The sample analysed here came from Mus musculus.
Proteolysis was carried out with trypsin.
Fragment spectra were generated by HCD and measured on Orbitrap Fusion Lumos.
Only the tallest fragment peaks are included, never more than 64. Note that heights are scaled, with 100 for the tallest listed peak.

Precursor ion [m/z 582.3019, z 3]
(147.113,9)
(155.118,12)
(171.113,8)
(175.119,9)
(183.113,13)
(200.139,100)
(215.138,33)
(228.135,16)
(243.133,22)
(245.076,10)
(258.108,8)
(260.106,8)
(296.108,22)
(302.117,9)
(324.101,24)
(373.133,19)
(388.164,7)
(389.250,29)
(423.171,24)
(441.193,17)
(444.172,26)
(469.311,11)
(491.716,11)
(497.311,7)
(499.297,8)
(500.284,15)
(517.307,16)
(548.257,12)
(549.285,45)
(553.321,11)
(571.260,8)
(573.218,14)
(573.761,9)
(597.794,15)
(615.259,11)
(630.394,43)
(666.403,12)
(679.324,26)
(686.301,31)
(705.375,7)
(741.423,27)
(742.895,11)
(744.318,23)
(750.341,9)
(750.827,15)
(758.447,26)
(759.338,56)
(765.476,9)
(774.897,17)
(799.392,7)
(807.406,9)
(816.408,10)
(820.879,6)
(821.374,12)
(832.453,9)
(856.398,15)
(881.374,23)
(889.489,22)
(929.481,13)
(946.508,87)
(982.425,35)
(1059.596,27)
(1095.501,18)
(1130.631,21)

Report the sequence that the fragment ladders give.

Since the precursor at m/z 582.3019 has charge 3+, its neutral mass is 1743.884 Da.

y ions in order from the C-terminus, measured from water plus a proton (19.018):
y1 147.113: +128.095 = K
y(n) 389.250: +242.137 = a gap, perhaps E + L/I, or K + N
y(n) 517.307: +128.057 = Q
y(n) 630.394: +113.087 = L/I
y(n) 758.447: +128.053 = Q
y(n) 889.489: +131.042 = M
y(n) 946.508: +57.019 = G
y(n) 1059.596: +113.088 = L/I
y(n) 1130.631: +71.035 = A
Difference between MH+ and the last y ion: 614.26 = a stretch that the mass alone does not identify

b ladder from the N-terminus, baseline proton = 1.007:
b2 243.133: +242.126 = a gap, perhaps E + L/I, or K + N
b(n) 615.259: +372.126 = a stretch that the mass alone does not identify
b(n) 686.301: +71.042 = A
b(n) 799.392: +113.091 = L/I
b(n) 856.398: +57.006 = G

These singly charged ions give only part of the sequence: {242.126}{372.126}ALGMQLQ{242.137}K. Read L as L or I.

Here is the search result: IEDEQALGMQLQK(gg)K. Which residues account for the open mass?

Gap 242.126 -> IE (242.127)
Gap 372.126 -> DEQ (372.128)
Gap 242.137 -> K(gg) (242.138)
Whole peptide: calculated 1743.883 Da, measured 1743.884.

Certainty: 0.98
Annotation:
147.113,y1
215.138,a2
243.133,b2
373.133,internal DEQ
389.250,y2
444.172,internal DEQA
499.297,y3-H2O
500.284,y3-NH3
517.307,y3
615.259,b5
630.394,y4
686.301,b6
741.423,y5-NH3
758.447,y5
799.392,b7
807.406,y13-H2O++
816.408,y13++
856.398,b8
889.489,y6
929.481,y7-NH3
946.508,y7
1059.596,y8
1130.631,y9